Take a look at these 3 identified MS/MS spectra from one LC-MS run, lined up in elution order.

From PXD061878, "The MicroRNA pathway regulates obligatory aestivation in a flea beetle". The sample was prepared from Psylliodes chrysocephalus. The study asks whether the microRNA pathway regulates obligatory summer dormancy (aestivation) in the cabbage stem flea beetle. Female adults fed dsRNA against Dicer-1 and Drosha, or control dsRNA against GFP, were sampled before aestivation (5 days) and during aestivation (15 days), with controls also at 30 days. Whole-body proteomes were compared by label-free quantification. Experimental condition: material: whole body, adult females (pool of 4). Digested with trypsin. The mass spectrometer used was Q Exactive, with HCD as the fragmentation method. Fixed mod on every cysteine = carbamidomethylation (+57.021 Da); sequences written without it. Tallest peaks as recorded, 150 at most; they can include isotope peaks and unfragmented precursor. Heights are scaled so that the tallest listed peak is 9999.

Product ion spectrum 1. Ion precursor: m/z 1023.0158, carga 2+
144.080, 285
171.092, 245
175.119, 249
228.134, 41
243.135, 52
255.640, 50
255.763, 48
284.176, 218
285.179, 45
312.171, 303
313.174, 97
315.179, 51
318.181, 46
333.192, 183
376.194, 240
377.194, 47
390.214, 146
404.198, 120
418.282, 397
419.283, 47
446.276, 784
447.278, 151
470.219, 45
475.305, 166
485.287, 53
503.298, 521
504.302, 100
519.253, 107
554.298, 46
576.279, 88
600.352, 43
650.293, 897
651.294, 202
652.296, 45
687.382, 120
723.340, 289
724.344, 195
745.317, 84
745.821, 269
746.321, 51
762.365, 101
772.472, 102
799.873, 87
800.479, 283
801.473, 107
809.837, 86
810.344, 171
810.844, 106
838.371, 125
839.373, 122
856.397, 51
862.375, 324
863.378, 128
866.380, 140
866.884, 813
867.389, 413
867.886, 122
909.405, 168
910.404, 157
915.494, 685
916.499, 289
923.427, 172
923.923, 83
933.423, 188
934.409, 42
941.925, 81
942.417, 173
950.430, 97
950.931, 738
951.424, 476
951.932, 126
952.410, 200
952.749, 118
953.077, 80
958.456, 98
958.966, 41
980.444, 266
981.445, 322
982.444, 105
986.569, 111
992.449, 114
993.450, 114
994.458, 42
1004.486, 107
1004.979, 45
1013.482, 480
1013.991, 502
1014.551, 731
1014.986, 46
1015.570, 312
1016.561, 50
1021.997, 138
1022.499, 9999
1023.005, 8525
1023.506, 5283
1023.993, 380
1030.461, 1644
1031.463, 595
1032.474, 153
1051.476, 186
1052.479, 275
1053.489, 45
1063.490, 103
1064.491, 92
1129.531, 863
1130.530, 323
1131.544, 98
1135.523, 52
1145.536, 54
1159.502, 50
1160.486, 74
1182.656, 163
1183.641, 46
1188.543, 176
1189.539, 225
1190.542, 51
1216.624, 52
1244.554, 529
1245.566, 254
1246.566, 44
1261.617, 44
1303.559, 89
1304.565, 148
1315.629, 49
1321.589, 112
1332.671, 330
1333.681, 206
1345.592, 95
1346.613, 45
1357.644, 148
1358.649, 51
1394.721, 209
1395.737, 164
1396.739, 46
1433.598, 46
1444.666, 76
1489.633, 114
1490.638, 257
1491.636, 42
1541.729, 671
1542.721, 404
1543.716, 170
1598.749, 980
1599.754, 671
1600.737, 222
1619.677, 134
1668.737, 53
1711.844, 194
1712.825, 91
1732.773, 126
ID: KGFIGPSIDVPAPDMGTGER picked at isotope +1
Est. probability: 0.99
Peak annotations: 175.12 -> y1+; 519.25 -> y5+; 650.29 -> y6+; 862.38 -> y8+; 933.42 -> y9+; 1030.46 -> y10+; 1129.53 -> y11+; 1244.55 -> y12+; 1357.64 -> y13+; 1444.67 -> y14+; 1541.73 -> y15+; 1598.75 -> y16+; 799.87 -> y16++; 1711.84 -> y17+; 958.46 -> y19++; 333.19 -> b3+; 446.28 -> b4+; 503.30 -> b5+; 600.35 -> b6+; 687.38 -> b7+; 915.49 -> b9+; 1014.55 -> b10+; 1182.66 -> b12+; 1394.72 -> b14+; 762.37 -> y15-H2O++; 315.18 -> b3-H2O+; 485.29 -> b5-H2O+; 418.28 -> a4+; 475.31 -> a5+; 986.57 -> a10+; 318.18 -> int. GFI; 419.28 -> a4+ isotope; 447.28 -> b4+ isotope; 504.30 -> b5+ isotope; 651.29 -> y6+ isotope; 652.30 -> y6+ 2nd isotope; 863.38 -> y8+ isotope; 916.50 -> b9+ isotope; 958.97 -> y19++ isotope; 1031.46 -> y10+ isotope; 1032.47 -> y10+ 2nd isotope; 1130.53 -> y11+ isotope; 1245.57 -> y12+ isotope; 1246.57 -> y12+ 2nd isotope; 1358.65 -> y13+ isotope; 1542.72 -> y15+ isotope; 1543.72 -> y15+ 2nd isotope; 1599.75 -> y16+ isotope

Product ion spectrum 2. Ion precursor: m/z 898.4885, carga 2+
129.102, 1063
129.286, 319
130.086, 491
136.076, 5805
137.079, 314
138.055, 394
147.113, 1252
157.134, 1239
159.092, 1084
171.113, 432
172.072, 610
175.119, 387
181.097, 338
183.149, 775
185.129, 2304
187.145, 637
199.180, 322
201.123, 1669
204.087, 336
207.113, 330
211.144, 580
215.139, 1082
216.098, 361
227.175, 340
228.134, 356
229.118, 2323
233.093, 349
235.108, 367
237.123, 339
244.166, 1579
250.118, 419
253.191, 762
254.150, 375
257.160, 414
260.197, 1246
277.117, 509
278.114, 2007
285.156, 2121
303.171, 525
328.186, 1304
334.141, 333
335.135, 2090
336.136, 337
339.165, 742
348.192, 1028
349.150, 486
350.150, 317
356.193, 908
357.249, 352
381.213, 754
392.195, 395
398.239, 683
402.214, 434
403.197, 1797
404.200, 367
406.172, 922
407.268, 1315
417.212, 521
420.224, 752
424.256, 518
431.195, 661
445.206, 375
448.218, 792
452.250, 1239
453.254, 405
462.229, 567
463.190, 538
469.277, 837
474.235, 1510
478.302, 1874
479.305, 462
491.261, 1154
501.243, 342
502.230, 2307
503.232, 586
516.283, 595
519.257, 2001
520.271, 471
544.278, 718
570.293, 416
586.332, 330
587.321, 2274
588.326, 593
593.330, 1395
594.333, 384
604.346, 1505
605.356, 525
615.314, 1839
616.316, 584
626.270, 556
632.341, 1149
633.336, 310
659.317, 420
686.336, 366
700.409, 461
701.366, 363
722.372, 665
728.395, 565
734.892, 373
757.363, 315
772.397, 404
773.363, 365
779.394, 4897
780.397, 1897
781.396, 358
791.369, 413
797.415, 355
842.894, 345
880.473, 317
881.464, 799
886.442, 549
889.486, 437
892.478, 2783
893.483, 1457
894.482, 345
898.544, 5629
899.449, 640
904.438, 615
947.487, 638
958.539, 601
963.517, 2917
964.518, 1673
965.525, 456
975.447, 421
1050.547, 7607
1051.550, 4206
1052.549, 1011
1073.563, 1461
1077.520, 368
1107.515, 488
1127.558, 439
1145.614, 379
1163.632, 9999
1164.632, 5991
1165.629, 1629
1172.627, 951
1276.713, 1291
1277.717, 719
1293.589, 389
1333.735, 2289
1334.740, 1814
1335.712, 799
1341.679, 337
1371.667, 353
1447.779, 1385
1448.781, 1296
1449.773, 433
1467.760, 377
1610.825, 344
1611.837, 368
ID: LAYNGILSALGEDAFLK picked at isotope +1
Est. probability: 0.99
Peak annotations: 147.11 -> y1+; 260.20 -> y2+; 407.27 -> y3+; 478.30 -> y4+; 593.33 -> y5+; 722.37 -> y6+; 779.39 -> y7+; 892.48 -> y8+; 963.52 -> y9+; 1050.55 -> y10+; 1163.63 -> y11+; 1276.71 -> y12+; 1333.74 -> y13+; 1447.78 -> y14+; 185.13 -> b2+; 348.19 -> b3+; 519.26 -> b5+; 632.34 -> b6+; 129.10 -> y1-H2O+; 130.09 -> y1-NH3+; 1145.61 -> y11-H2O+; 797.42 -> y15-NH3++; 445.21 -> b4-NH3+; 501.24 -> b5-H2O+; 502.23 -> b5-NH3+; 615.31 -> b6-NH3+; 728.40 -> b7-NH3+; 1371.67 -> b14-NH3+; 157.13 -> a2+; 491.26 -> a5+; 604.35 -> a6+; 171.11 -> int. GI; 172.07 -> int. NG; 199.18 -> int. IL-CO; 201.12 -> int. LS; 207.11 -> int. AY-CO; 227.18 -> int. IL; 235.11 -> int. AY; 250.12 -> int. YN-CO; 278.11 -> int. YN; 285.16 -> int. NGI; 334.14 -> int. DAF; 335.14 -> int. YNG; 349.15 -> int. AYN; 398.24 -> int. NGIL; 406.17 -> int. AYNG; 448.22 -> int. YNGI; 136.08 -> imm(Y); 137.08 -> imm(Y) isotope; 336.14 -> int. YNG isotope; 479.31 -> y4+ isotope; 503.23 -> b5-NH3+ isotope; 594.33 -> y5+ isotope; 616.32 -> b6-NH3+ isotope; 780.40 -> y7+ isotope; 781.40 -> y7+ 2nd isotope; 893.48 -> y8+ isotope; 894.48 -> y8+ 2nd isotope; 964.52 -> y9+ isotope; 965.53 -> y9+ 2nd isotope; 1051.55 -> y10+ isotope; 1052.55 -> y10+ 2nd isotope; 1164.63 -> y11+ isotope; 1165.63 -> y11+ 2nd isotope; 1277.72 -> y12+ isotope; 1334.74 -> y13+ isotope; 1448.78 -> y14+ isotope; 1449.77 -> y14+ 2nd isotope

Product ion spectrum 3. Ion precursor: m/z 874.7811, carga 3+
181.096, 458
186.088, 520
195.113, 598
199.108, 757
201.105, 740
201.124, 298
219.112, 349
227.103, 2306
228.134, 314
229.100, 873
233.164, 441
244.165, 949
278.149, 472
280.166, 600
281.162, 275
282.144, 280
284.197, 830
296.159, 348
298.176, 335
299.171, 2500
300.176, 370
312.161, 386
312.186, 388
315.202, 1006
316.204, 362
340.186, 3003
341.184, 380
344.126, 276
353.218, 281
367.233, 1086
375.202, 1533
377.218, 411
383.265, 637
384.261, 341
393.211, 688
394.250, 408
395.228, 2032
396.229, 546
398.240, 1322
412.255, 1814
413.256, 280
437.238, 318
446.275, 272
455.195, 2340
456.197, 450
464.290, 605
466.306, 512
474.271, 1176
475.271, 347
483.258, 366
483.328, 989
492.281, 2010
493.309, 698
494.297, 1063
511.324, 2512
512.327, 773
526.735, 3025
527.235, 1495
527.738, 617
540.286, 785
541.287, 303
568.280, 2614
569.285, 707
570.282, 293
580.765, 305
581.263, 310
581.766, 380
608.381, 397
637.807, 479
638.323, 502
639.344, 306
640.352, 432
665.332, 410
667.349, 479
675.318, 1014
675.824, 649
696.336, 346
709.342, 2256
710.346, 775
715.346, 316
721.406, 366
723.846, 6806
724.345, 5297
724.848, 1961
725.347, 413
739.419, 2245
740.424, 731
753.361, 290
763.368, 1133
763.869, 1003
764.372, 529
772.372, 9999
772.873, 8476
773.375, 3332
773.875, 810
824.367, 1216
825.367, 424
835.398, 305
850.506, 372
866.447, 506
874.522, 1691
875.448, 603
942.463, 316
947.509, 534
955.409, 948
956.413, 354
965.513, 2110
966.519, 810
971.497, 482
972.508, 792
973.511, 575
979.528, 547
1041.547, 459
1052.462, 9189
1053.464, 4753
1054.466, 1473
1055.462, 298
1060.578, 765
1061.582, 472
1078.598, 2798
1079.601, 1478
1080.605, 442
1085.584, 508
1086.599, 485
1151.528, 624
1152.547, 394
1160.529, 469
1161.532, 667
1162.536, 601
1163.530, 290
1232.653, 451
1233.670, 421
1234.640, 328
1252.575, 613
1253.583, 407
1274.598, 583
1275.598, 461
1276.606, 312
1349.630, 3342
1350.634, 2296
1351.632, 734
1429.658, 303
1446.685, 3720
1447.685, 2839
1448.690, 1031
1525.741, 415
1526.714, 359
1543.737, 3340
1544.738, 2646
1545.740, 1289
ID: QGIIVPMPELPPPTVPMDYNWAR picked at isotope +1
Est. probability: 0.99
Peak annotations: 709.34 -> y5+; 824.37 -> y6+; 955.41 -> y7+; 1052.46 -> y8+; 526.74 -> y8++; 1151.53 -> y9+; 1252.58 -> y10+; 1349.63 -> y11+; 675.32 -> y11++; 1446.69 -> y12+; 723.85 -> y12++; 1543.74 -> y13+; 772.37 -> y13++; 186.09 -> b2+; 299.17 -> b3+; 412.26 -> b4+; 511.32 -> b5+; 608.38 -> b6+; 739.42 -> b7+; 965.51 -> b9+; 1078.60 -> b10+; 1429.66 -> y12-NH3+; 1526.71 -> y13-NH3+; 763.37 -> y13-H2O++; 281.16 -> b3-H2O+; 282.14 -> b3-NH3+; 395.23 -> b4-NH3+; 493.31 -> b5-H2O+; 494.30 -> b5-NH3+; 721.41 -> b7-H2O+; 947.51 -> b9-H2O+; 1060.58 -> b10-H2O+; 384.26 -> a4+; 483.33 -> a5+; 181.10 -> int. PT-H2O; 195.11 -> int. PP; 199.11 -> int. PT; 201.11 -> int. PM-CO; 201.12 -> int. TV; 227.10 -> int. PE; 229.10 -> int. PM; 278.15 -> int. PPT-H2O; 280.17 -> int. PTV-H2O; 284.20 -> int. GII; 296.16 -> int. PPT; 298.18 -> int. PTV; 340.19 -> int. PEL; 344.13 -> int. PMD; 383.27 -> int. GIIV; 393.21 -> int. PPPT; 437.24 -> int. PELP; 455.20 -> int. PMPE; 492.28 -> int. PPPTV; 568.28 -> int. PMPEL; 665.33 -> int. PMPELP; 300.18 -> b3+ isotope; 396.23 -> b4-NH3+ isotope; 413.26 -> b4+ isotope; 456.20 -> int. PMPE isotope; 512.33 -> b5+ isotope; 527.24 -> y8++ isotope; 527.74 -> y8++ 2nd isotope; 569.29 -> int. PMPEL isotope; 675.82 -> y11++ isotope; 710.35 -> y5+ isotope; 724.35 -> y12++ isotope; 724.85 -> y12++ 2nd isotope; 725.35 -> y12++ 3rd isotope; 740.42 -> b7+ isotope; 763.87 -> y13-H2O++ isotope; 764.37 -> y13-H2O++ 2nd isotope; 772.87 -> y13++ isotope; 773.38 -> y13++ 2nd isotope; 773.88 -> y13++ 3rd isotope; 825.37 -> y6+ isotope; 956.41 -> y7+ isotope; 966.52 -> b9+ isotope; 1053.46 -> y8+ isotope; 1054.47 -> y8+ 2nd isotope; 1055.46 -> y8+ 3rd isotope; 1061.58 -> b10-H2O+ isotope; 1079.60 -> b10+ isotope; 1080.61 -> b10+ 2nd isotope; 1253.58 -> y10+ isotope; 1350.63 -> y11+ isotope; 1351.63 -> y11+ 2nd isotope; 1447.69 -> y12+ isotope; 1448.69 -> y12+ 2nd isotope; 1544.74 -> y13+ isotope; 1545.74 -> y13+ 2nd isotope